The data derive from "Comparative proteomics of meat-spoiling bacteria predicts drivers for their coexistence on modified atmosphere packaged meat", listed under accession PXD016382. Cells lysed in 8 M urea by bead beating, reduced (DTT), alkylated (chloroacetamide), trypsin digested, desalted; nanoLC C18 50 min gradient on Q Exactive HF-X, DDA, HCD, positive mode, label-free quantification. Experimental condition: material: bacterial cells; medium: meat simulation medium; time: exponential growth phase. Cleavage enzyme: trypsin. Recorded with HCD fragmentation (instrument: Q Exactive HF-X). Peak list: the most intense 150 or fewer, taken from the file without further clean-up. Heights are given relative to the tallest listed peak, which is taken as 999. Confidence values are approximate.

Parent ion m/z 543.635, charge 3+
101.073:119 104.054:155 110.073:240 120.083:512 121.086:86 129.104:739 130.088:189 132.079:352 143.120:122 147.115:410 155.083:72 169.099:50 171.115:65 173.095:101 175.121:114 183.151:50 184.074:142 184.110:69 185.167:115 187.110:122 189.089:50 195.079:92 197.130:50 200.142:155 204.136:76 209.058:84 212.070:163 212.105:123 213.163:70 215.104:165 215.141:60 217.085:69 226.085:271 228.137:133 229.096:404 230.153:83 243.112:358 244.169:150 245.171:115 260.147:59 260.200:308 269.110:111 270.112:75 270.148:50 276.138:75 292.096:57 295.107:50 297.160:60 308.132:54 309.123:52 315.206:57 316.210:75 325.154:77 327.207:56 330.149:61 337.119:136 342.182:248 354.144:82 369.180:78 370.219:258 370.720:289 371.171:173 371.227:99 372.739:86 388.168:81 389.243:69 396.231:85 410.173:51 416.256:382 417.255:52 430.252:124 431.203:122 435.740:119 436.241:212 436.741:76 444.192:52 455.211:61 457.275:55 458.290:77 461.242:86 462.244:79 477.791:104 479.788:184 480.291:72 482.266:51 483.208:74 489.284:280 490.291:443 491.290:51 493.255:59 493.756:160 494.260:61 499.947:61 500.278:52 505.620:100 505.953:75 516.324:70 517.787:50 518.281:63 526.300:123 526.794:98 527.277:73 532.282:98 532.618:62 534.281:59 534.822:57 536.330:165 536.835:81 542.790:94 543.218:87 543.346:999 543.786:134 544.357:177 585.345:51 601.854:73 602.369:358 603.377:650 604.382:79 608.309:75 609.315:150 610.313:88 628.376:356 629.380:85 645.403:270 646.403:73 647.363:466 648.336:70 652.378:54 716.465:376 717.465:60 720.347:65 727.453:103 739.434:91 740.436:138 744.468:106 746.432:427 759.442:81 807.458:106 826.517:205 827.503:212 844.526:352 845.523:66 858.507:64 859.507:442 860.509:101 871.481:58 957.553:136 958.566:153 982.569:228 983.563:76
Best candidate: NPNTMLVDVTKPATK 99%
Modified residues: none | Monoisotopic mass: 1627.8603 Da | Bond coverage: 11 of 14 | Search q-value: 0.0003 | Source protein: ATP-binding protein (KIJ12_05355, A0A9Q3SYV5) | Taxon: Leuconostoc gasicomitatum | Measured neutral mass: 1627.883 Da | Residues the ladder does not order: T10-K11, P12-T14
Assignments: 147.115 (y1+) | 416.256 (y4+) | 645.403 (y6+) | 744.468 (y7+) | 372.739 (y7++) | 859.507 (y8+) | 430.252 (y8++) | 958.566 (y9+) | 479.788 (y9++) | 536.330 (y10++) | 601.854 (y11++) | 652.378 (y12++) | 505.620 (y14+++) | 212.105 (b2+) | 129.104 (y1-H2O+) | 130.088 (y1-NH3+) | 230.153 (y2-H2O+) | 628.376 (y6-NH3+) | 195.079 (b2-NH3+) | 309.123 (b3-NH3+) | 410.173 (b4-NH3+) | 184.110 (a2+) | 104.054 (M immonium) | 480.291 (y9++ isotope) | 505.953 (y14+++ isotope) | 536.835 (y10++ isotope) | 629.380 (y6-NH3+ isotope) | 646.403 (y6+ isotope) | 860.509 (y8+ isotope)
Probably mixed in: NNLVMNAAIK, 2+, precursor 544.30. Ions: 229.096 (b2+) | 260.200 (y2+) | 342.182 (b3+) | 516.324 (y5+) | 647.363 (y6+) | 746.432 (y7+)